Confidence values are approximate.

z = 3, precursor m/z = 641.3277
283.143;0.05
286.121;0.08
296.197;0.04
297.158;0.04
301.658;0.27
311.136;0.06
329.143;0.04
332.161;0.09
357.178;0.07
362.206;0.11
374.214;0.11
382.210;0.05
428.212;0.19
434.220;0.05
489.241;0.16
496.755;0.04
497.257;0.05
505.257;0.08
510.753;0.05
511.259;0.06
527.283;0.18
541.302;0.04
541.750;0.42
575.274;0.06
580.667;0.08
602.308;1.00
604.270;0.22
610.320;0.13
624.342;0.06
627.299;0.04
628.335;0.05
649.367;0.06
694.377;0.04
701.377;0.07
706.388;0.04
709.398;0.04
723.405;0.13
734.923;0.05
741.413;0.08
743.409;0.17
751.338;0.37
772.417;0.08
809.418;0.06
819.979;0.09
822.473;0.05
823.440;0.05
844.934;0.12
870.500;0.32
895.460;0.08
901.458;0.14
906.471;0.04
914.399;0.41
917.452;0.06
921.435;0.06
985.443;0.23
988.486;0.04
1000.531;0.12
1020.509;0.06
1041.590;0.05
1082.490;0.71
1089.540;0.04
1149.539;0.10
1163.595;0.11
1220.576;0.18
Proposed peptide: VEQAVITVPAYFDDAQR
Est. probability: 98%
Modified residues: none; Precursor mass error: +1.6 ppm; Intensity explained: 43%; Bonds covered: 11 of 16; Protein match: Chaperone protein HscA homolog (hscA, A0AAE6KU30); Taxon: Myxococcus xanthus
Marked peaks:
  374.214 y3+
  489.241 y4+
  604.270 y5+
  751.338 y6+
  914.399 y7+
  985.443 y8+
  1082.490 y9+
  541.750 y9++
  357.178 b3+
  428.212 b4+
  527.283 b5+
  741.413 b7+
  723.405 b7-H2O+
  822.473 b8-H2O+
  311.136 internal EQA-H2O
  329.143 internal EQA
  332.161 internal PAY

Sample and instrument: The sample derives from Myxococcus xanthus. Conditions of this sample: material: cells; treatment: biotin 100 µM and cephalexin 35 µg/ml; time: 4 h; medium: 1% CTT liquid medium; extract: streptavidin enrichment of biotinylated proteins, on-bead tryptic digest. Proteins were digested with trypsin. Instrument: Orbitrap Exploris 480 (fragmentation by HCD).